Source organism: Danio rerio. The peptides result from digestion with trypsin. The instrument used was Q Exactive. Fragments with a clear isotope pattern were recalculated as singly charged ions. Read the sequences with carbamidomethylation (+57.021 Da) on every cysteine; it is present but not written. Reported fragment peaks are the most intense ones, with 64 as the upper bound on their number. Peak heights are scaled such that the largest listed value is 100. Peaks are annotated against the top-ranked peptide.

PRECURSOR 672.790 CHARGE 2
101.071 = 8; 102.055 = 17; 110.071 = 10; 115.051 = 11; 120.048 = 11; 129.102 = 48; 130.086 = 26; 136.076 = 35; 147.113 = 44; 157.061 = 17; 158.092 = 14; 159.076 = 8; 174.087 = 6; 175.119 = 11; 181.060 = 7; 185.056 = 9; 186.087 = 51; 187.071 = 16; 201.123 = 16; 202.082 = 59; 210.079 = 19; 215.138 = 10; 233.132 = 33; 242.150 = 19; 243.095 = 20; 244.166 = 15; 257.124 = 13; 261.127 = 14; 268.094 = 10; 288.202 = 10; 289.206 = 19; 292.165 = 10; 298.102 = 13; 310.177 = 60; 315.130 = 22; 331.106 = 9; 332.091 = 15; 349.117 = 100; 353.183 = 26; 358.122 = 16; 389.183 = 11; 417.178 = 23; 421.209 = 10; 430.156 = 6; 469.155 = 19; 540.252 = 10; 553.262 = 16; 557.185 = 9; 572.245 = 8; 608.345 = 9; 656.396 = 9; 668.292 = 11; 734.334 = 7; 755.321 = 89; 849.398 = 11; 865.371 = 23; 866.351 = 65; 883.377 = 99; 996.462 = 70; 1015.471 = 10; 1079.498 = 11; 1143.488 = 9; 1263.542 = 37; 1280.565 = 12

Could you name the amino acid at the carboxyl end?
K, lysine.

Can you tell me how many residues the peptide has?
Length: 11 residues.

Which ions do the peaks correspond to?
m/z 147.113: y1 +K
m/z 310.177: y2 +Y
m/z 553.262: y4 +NE
m/z 668.292: y5 +D
m/z 755.321: y6 +S
m/z 883.377: y7 +Q
m/z 996.462: y8 +I
m/z 1143.488: y9 +M[Oxidation]
m/z 202.082: b2 +SN
m/z 349.117: b3 +M[Oxidation]
m/z 129.102: y1-18
m/z 130.086: y1-17
m/z 292.165: y2-18
m/z 421.209: y3-18
m/z 865.371: y7-18
m/z 866.351: y7-17
m/z 1079.498: y9-64
m/z 185.056: b2-17
m/z 331.106: b3-18
m/z 332.091: b3-17
m/z 174.087: a2
m/z 233.132: int(M[Oxidation]I-28)
m/z 242.150: int(IQ)
m/z 261.127: int(M[Oxidation]I)
m/z 389.183: int(M[Oxidation]IQ)
m/z 101.071: Imm-Q
m/z 102.055: Imm-E
m/z 136.076: Imm-Y

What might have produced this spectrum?
SNM[Oxidation]IQSDNEYK
Match probability: 0.99
Other possibilities: none found

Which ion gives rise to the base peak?
You are looking at b3 at m/z 349.117, which corresponds to the first 3 residues (SNM), charge 1+.

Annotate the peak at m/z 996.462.
m/z: 996.462 | Ion: y8 | Description: the last 8 residues (IQSDNEYK), charge 1+